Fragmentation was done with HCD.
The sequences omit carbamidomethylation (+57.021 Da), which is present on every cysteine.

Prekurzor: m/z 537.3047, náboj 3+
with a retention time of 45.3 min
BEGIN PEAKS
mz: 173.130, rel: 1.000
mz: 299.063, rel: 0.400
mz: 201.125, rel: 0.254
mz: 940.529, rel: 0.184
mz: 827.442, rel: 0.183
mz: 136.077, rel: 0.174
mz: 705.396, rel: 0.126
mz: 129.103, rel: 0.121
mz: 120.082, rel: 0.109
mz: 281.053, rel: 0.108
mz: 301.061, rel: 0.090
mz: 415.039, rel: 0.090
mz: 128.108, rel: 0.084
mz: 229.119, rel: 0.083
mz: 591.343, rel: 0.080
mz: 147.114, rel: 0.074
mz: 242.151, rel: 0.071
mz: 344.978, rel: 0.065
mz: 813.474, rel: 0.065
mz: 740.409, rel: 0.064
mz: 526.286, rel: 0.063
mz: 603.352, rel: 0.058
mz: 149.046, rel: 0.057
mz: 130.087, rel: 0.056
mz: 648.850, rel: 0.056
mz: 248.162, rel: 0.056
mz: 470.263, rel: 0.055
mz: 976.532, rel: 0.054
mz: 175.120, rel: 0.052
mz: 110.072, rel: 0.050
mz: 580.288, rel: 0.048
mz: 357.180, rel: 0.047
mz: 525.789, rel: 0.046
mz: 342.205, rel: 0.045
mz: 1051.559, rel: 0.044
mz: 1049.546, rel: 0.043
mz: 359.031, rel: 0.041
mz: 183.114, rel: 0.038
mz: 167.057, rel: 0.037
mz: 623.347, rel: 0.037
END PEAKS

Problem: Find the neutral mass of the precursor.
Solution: The expression (m/z − 1.00728) × 3 evaluates to 1608.892 Da.

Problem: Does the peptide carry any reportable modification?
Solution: No, none to report.

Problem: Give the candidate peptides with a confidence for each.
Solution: SILDLQLSHNQLTK
Probability correct: 99%

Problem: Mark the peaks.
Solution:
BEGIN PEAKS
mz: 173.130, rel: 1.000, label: a2
mz: 299.063, rel: 0.400, label: ?
mz: 201.125, rel: 0.254, label: b2
mz: 940.529, rel: 0.184, label: y8
mz: 827.442, rel: 0.183, label: y7
mz: 136.077, rel: 0.174, label: ?
mz: 705.396, rel: 0.126, label: y12^2
mz: 129.103, rel: 0.121, label: y1-H2O
mz: 120.082, rel: 0.109, label: ?
mz: 281.053, rel: 0.108, label: ?
mz: 301.061, rel: 0.090, label: ?
mz: 415.039, rel: 0.090, label: ?
mz: 128.108, rel: 0.084, label: ?
mz: 229.119, rel: 0.083, label: internal-LD
mz: 591.343, rel: 0.080, label: y10^2
mz: 147.114, rel: 0.074, label: y1
mz: 242.151, rel: 0.071, label: internal-LQ
mz: 344.978, rel: 0.065, label: ?
mz: 813.474, rel: 0.065, label: ?
mz: 740.409, rel: 0.064, label: y6
mz: 526.286, rel: 0.063, label: y9-NH3^2
mz: 603.352, rel: 0.058, label: y5
mz: 149.046, rel: 0.057, label: ?
mz: 130.087, rel: 0.056, label: y1-NH3
mz: 648.850, rel: 0.056, label: y11^2
mz: 248.162, rel: 0.056, label: y2
mz: 470.263, rel: 0.055, label: internal-LDLQ
mz: 976.532, rel: 0.054, label: ?
mz: 175.120, rel: 0.052, label: ?
mz: 110.072, rel: 0.050, label: Imm-H
mz: 580.288, rel: 0.048, label: ?
mz: 357.180, rel: 0.047, label: internal-DLQ
mz: 525.789, rel: 0.046, label: y9-H2O^2
mz: 342.205, rel: 0.045, label: internal-ILD
mz: 1051.559, rel: 0.044, label: y9-NH3
mz: 1049.546, rel: 0.043, label: ?
mz: 359.031, rel: 0.041, label: ?
mz: 183.114, rel: 0.038, label: b2-H2O
mz: 167.057, rel: 0.037, label: ?
mz: 623.347, rel: 0.037, label: ?
END PEAKS

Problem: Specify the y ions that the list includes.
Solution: y1, y2, y5, y6, y7, y8, y10, y11 and y12.